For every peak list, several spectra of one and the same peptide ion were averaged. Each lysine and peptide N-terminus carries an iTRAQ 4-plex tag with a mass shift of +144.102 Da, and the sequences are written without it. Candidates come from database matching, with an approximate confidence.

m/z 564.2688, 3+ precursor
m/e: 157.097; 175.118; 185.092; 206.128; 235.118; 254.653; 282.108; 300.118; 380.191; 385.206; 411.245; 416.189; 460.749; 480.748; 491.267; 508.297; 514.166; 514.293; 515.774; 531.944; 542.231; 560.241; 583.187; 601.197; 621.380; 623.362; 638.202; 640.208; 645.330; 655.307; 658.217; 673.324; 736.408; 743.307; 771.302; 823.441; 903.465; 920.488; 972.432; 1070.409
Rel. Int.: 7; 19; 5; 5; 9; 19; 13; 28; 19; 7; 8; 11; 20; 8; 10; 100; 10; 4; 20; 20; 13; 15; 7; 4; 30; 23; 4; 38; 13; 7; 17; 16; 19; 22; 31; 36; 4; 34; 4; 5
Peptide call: SS[+79.9663]DSGLPSDIPHVR
Reliability: 65%
Also possible: S[+79.9663]SDSGLPSDIPHVR (prob. 35%)
The fragments leave the site open.
Organism: Mus musculus
Fragment matches for the first candidate:
  175.118 y1
  411.245 y3
  206.128 y3++
  508.297 y4
  254.653 y4++
  621.380 y5
  736.408 y6
  823.441 y7
  920.488 y8
  460.749 y8++
  514.166 b3
  601.197 b4
  658.217 b5
  771.302 b6
  1070.409 b9
  491.267 y4-NH3
  903.465 y8-NH3
  416.189 b3-H3PO4
  583.187 b4-H2O
  560.241 b5-H3PO4
  640.208 b5-H2O
  673.324 b6-H3PO4
  972.432 b9-H3PO4
  743.307 a6
  157.097 int PS-CO
  185.092 int PS
  235.118 int PH
  282.108 int PSD-H2O
  300.118 int PSD

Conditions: The sample derives from Mus musculus. MS2 fragmentation method: HCD.